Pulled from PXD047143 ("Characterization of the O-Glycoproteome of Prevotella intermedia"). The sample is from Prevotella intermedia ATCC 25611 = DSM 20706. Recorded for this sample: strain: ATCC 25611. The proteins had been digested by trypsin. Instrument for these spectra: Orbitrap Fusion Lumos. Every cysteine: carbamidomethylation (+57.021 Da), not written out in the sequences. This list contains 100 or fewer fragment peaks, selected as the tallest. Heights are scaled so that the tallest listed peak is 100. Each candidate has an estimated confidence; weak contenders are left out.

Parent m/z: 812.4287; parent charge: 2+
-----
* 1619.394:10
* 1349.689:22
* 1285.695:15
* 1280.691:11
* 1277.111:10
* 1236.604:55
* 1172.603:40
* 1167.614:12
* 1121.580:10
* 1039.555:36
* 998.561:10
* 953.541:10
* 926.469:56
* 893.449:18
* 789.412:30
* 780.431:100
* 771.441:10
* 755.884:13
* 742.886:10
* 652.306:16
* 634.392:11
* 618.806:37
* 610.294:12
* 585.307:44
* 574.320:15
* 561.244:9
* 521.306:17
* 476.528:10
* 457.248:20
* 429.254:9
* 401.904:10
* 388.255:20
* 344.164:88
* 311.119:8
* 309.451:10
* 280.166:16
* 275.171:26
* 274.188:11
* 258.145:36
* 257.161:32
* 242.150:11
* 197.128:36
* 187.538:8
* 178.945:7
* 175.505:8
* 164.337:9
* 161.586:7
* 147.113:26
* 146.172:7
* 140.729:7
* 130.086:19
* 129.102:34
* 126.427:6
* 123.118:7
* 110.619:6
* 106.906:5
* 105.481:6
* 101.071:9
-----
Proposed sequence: [Delta:H(2)C(2)]-IGM[Oxidation]LQLHNTADIQK
How sure: 85%
Mods: an acetaldehyde adduct on the N-terminus and oxidation on M3
Calculated monoisotopic mass: 1622.8450 Da
Intensity explained: 79%
Bond coverage: 12 of 13
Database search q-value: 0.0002
Matched peaks: 101.071 = imm Q | 129.102 = y1-18 | 130.086 = y1-17 | 147.113 = y1 | 197.128 = b2 | 242.150 = internal LQ | 257.161 = y2-18 | 258.145 = y2-17 | 275.171 = y2 | 280.166 = b3-64 | 344.164 = b3 | 388.255 = y3 | 429.254 = a4 | 457.248 = b4 | 521.306 = b5-64 | 574.320 = y5 | 585.307 = b5 | 610.294 = b11-17(2+) | 618.806 = b11(2+) | 634.392 = b6-64 | 742.886 = y13(2+) | 780.431 = precursor-64(2+) | 789.412 = y7 | 926.469 = y8 | 1039.555 = y9 | 1121.580 = b10 | 1167.614 = y10 | 1172.603 = b11-64 | 1236.604 = b11 | 1280.691 = y11 | 1285.695 = b12-64 | 1349.689 = b12